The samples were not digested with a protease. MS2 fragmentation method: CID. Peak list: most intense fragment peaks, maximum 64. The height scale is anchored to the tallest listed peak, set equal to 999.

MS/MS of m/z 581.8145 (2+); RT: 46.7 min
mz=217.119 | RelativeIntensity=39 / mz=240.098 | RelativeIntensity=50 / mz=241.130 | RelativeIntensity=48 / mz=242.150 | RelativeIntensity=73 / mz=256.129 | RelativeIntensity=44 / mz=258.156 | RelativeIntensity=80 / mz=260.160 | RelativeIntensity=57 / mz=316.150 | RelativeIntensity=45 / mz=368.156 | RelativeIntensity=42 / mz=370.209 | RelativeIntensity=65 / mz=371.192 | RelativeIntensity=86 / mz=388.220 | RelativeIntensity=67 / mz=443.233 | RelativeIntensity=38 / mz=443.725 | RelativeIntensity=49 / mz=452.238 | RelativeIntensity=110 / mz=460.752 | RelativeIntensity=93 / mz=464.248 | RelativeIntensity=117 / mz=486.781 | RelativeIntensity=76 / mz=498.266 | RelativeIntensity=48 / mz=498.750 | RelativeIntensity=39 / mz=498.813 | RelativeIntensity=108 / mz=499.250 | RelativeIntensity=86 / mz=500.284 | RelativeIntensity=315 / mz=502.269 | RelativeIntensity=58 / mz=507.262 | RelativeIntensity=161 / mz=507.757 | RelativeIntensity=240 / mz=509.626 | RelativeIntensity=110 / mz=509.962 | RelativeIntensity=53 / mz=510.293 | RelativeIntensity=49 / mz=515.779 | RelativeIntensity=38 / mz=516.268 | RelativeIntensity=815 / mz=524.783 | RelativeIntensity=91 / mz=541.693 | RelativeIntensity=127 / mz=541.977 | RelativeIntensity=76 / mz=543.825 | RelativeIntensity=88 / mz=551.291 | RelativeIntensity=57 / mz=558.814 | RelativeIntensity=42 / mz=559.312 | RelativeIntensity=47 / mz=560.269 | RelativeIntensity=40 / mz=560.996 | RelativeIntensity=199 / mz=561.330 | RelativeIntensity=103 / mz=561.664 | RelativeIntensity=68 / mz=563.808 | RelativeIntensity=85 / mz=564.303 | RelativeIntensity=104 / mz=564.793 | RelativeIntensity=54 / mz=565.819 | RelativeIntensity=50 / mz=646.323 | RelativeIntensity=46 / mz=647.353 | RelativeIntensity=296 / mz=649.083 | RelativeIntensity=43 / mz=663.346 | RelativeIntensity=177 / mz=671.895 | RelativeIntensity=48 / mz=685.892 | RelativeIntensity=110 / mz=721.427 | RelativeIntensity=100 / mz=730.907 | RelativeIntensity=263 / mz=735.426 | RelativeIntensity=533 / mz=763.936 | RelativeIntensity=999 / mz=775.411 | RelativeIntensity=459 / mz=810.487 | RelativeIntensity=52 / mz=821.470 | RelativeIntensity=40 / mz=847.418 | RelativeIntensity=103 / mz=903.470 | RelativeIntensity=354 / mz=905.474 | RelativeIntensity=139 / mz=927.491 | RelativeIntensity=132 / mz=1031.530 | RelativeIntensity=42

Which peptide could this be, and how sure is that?
TRLEFQQQL
Confidence: 99%
Other possibilities: -

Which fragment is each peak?
775.411  b6
903.470  b7
500.284  b4
647.353  b5
507.757  b8-NH3^2
663.346  y5
507.262  b8-H2O^2
905.474  y7
452.238  b7^2
371.192  y3-NH3
499.250  y4-NH3
258.156  b2
242.150  y2-H2O
388.220  y3
370.209  y3-H2O
260.160  y2
443.725  b7-NH3^2
241.130  b2-NH3
498.266  y4-H2O
646.323  y5-NH3
1031.530  b8
443.233  b7-H2O^2

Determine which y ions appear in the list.
y2, y3, y5 and y7.

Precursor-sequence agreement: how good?
The mass error is +0.2 ppm, as the calculated m/z is 581.8144.